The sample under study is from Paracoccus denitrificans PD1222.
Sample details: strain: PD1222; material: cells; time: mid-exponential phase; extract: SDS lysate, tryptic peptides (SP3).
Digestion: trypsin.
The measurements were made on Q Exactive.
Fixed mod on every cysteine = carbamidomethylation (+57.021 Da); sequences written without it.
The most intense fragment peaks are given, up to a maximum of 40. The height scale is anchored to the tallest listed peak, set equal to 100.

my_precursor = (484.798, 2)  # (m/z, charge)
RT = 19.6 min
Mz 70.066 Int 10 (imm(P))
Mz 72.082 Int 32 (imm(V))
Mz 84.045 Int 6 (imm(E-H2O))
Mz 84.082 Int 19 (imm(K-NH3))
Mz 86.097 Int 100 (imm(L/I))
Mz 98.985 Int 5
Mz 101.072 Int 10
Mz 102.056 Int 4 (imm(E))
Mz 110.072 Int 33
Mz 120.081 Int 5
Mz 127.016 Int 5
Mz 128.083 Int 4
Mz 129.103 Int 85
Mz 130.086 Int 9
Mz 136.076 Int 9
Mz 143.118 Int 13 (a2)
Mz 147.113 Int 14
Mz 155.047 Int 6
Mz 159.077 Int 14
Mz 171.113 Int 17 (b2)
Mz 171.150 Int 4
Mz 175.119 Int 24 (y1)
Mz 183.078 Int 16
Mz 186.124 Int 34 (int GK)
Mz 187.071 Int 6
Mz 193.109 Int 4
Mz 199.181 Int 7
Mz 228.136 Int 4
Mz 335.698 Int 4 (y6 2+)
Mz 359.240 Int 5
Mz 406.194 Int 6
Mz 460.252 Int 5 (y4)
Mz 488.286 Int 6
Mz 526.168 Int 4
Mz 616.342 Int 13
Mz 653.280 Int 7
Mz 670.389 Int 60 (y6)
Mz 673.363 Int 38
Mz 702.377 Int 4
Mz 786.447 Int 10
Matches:
1. LGKPLGVER (0.99)
PTMs: none
Cleavages seen: 4 of 8
Protein: MOSC domain containing protein (Pden_0878, A1B0E5)
Residues: 156-164
Taxon: Paracoccus denitrificans
Order not shown by the fragments: L1-G2, P4-L5, G6-E8